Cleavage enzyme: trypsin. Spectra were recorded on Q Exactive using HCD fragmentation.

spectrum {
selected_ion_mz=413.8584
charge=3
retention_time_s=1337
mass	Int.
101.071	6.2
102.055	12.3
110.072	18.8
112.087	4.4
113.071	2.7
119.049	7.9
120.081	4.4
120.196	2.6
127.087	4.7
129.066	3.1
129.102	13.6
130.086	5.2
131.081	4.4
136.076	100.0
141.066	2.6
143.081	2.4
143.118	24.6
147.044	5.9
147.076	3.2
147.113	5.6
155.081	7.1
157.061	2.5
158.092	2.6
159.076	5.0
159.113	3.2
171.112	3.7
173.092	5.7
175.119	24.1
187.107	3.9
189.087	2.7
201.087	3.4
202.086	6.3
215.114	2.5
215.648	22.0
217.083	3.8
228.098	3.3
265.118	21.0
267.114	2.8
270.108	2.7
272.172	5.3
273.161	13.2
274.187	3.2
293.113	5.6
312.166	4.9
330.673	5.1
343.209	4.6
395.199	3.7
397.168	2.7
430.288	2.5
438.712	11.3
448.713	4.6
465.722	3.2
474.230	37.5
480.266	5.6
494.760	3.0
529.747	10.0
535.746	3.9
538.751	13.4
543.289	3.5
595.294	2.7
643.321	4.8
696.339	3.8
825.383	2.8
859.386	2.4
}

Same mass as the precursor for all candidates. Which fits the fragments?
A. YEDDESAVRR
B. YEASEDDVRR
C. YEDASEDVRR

Answer: B
Ion types: b and y; matched: 6 for A, 10 for B and 7 for C.

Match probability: 0.99
Peak identities: y1+ +R 175.119, y3+ +VR 430.288, y3++ 215.648, y4++ +D 273.161, y5++ +D 330.673, y6++ +E 395.199, y7++ +S 438.712, y8++ +A 474.230, y9++ +E 538.751, b2+ +YE 293.113, y1-NH3+ 158.092, y5-NH3+ 643.321, y7-NH3+ 859.386, y9-H2O++ 529.747, a2+ 265.118, AS-CO internal 131.081, AS-H2O internal 141.066, AS internal 159.076, EA-CO internal 173.092, SE-CO internal 189.087, EA internal 201.087, SE internal 217.083, imm. E 102.055, imm. R-NH3 112.087, imm. Y 136.076